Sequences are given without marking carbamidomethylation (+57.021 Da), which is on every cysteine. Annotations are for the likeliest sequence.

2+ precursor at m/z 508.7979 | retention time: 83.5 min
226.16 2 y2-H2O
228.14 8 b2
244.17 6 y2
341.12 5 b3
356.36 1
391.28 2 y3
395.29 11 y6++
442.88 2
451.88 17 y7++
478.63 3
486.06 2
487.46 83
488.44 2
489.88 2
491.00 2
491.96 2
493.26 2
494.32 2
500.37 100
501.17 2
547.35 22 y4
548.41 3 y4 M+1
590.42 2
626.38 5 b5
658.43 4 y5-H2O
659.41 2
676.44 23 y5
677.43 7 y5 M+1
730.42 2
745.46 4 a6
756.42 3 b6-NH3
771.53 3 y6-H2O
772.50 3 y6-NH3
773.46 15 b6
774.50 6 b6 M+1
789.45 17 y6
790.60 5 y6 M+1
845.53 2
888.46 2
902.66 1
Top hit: (+43.01)-ALLERFPK, 85%
Theoretical neutral mass: 1015.5815 Da
Intensity explained: 44%
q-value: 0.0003
Taxon: Bacillus subtilis
Order taken from the database: P7-K8

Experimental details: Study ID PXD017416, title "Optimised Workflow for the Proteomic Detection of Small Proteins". The sample was obtained from Bacillus subtilis subsp. subtilis str. 168. The digesting enzyme was trypsin. The peptide ions were fragmented by CID. The fragment scans are low resolution (about ±0.5 m/z).